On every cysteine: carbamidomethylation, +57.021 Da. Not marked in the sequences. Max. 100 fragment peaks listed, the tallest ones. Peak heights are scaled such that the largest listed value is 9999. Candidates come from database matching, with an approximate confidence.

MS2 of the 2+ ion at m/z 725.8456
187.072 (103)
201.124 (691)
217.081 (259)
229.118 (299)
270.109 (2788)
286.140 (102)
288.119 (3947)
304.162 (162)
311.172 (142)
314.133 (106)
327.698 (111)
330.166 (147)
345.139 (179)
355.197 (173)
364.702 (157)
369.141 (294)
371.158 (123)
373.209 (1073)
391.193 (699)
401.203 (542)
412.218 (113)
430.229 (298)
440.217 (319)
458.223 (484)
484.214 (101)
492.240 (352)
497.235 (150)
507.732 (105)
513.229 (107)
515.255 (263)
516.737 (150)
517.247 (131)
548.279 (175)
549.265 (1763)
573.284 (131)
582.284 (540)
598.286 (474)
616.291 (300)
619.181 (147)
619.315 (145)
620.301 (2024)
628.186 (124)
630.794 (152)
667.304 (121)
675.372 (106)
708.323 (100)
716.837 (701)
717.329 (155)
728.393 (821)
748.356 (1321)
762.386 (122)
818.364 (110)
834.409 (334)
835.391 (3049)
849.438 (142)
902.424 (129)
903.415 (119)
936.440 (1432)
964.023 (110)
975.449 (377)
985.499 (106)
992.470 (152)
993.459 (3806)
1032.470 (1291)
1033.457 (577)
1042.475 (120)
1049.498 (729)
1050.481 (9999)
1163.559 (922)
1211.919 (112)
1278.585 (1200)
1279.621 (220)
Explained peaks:
304.16 → y2
391.19 → y3
492.24 → y4
549.27 → y5
620.30 → y6
748.36 → y7
835.39 → y8
936.44 → y9
993.46 → y10
497.24 → y10(2+)
1050.48 → y11
1163.56 → y12
582.28 → y12(2+)
1278.59 → y13
288.12 → b3
401.20 → b4
458.22 → b5
616.29 → b7
902.42 → b10
818.36 → y8-NH3
975.45 → y10-H2O
1032.47 → y11-H2O
1033.46 → y11-NH3
516.74 → y11-H2O(2+)
573.28 → y12-H2O(2+)
630.79 → y13-H2O(2+)
270.11 → b3-H2O
440.22 → b5-H2O
598.29 → b7-H2O
1042.48 → b12-H2O
373.21 → a4
430.23 → a5
716.84 → precursor-H2O(2+)
717.33 → precursor-NH3(2+)
201.12 → int. DL-CO
217.08 → int. TD
229.12 → int. DL
286.14 → int. DLG
330.17 → int. TDL
Best match: ATDLGGTSQAGTSQ(deam)R 99%
Mods: deamidation on Q14
Precursor error: +4.9 ppm
Share of listed intensity explained: 88%
Bond coverage: 12 of 14
Precursor neutral mass: 1449.677 Da
Order taken from the database: A1-T2, Q14-R15

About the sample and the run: Organism(s): Homo sapiens. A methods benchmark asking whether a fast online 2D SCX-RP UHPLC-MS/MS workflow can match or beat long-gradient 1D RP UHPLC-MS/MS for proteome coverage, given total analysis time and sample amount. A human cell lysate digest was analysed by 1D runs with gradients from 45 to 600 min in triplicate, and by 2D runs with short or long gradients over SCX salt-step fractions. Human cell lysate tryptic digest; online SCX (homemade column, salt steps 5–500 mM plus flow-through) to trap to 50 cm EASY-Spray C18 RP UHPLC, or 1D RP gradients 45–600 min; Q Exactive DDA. Experimental condition: run type: fraction series; material: cell lysate tryptic digest; method: 2D SCX-RP UHPLC-MS/MS, short gradients; fraction: SCX 5 mM salt step. Cleavage enzyme: trypsin. The method of fragmentation was HCD.